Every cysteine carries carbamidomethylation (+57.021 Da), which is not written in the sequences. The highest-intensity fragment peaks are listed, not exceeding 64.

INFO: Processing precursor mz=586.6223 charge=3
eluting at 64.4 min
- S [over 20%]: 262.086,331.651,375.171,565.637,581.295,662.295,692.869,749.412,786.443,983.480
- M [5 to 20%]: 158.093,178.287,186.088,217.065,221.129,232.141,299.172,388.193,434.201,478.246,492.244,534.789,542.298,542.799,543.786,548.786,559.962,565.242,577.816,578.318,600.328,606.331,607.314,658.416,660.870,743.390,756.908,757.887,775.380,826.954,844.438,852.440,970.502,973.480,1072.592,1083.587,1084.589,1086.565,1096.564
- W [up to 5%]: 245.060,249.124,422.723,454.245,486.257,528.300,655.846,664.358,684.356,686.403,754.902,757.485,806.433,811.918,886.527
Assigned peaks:
m/z 158.093: y1-NH3+
m/z 221.129: a2+
m/z 232.141: y2+
m/z 249.124: b2+
m/z 331.651: y6++
m/z 388.193: y7++
m/z 434.201: y4+
m/z 492.244: b9++
m/z 548.786: b10++
m/z 565.242: y5+
m/z 662.295: y6+
m/z 775.380: y7+
m/z 852.440: b8+
m/z 983.480: b9+
m/z 1096.564: b10+
First choice: FTQHGPLAMLPMSDGR - fairly high, 90%
Elemental formula: C76H120N22O22S2
Calculated monoisotopic mass: 1756.8389 Da
Precursor error: +3.5 ppm
Matched intensity: 39%
Bonds covered: 7 of 15
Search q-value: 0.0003
Taxon: Escherichia coli
Likely also present: M[+15.9949]NIGQILETHLGM[+15.9949]AAK, 3+, precursor 586.97. Ions: b2+ 262.086, b3+ 375.171, y6+ 606.331, y7+ 743.390, y8+ 844.438, y9+ 973.480, y10+ 1086.565

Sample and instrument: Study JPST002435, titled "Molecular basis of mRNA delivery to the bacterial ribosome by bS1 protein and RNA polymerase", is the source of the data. The material is from Escherichia coli. Conditions of this sample: fraction: peptide SEC fraction 10. Proteins were cut into peptides with trypsin. The measurements used Orbitrap Fusion Lumos as the mass spectrometer and HCD for fragmentation.